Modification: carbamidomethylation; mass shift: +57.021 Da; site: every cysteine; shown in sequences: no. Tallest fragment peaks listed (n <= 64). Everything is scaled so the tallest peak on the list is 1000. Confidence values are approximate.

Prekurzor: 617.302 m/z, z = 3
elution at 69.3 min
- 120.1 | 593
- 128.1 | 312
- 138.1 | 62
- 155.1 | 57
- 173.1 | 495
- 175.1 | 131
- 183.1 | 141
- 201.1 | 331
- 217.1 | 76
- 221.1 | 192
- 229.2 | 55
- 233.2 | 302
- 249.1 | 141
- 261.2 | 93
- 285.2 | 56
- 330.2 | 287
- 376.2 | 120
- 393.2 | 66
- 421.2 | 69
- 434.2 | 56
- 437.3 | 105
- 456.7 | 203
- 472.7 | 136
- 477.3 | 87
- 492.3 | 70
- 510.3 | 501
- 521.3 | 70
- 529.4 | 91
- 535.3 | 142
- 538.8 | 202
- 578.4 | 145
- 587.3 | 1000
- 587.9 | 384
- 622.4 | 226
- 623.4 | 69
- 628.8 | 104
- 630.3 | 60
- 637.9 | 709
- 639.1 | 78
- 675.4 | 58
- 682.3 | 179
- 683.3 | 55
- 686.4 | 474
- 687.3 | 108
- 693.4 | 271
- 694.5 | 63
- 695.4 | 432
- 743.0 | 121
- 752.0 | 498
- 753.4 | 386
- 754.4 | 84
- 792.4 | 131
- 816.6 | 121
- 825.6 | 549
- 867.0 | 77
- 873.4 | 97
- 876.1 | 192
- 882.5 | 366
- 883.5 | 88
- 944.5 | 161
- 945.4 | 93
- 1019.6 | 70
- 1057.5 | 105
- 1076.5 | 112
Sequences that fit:
1) VTFLDTPGHEAFTQMR: 0.99
PTMs: none; Calculated mass: 1848.8829 Da; Bonds covered: 14 of 15; Observed mass: 1848.884 Da; Stretches of unproven order: Q14-M15
Annotated peaks:
y1: 175.1
y3: 434.2
y4: 535.3
y5: 682.3
y6: 753.4
y7: 882.5
y8: 1019.6
y8^2: 510.3
y9: 1076.5
y9^2: 538.8
y10^2: 587.3
y11^2: 637.9
y12^2: 695.4
y13^2: 752.0
y14^2: 825.6
y15^2: 876.1
b2: 201.1
y11-H2O^2: 628.8
y13-H2O^2: 743.0
y14-H2O^2: 816.6
y15-H2O^2: 867.0
b2-H2O: 183.1
b3-H2O: 330.2
a2: 173.1
y10-H2O^2 or y15-H2O^3: 578.4
F immonium: 120.1
y5 isotope: 683.3
y6 isotope: 754.4
y7 isotope: 883.5

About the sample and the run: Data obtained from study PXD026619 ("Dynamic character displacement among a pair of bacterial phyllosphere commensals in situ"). Species in the dataset: Rhizobium sp. Leaf68 and Sphingomonas sp. Leaf257. The peptides result from digestion with trypsin. The mass spectrometer used was Orbitrap Fusion, with HCD as the fragmentation method. Fragments were measured at unit resolution, so match them within 0.5 m/z.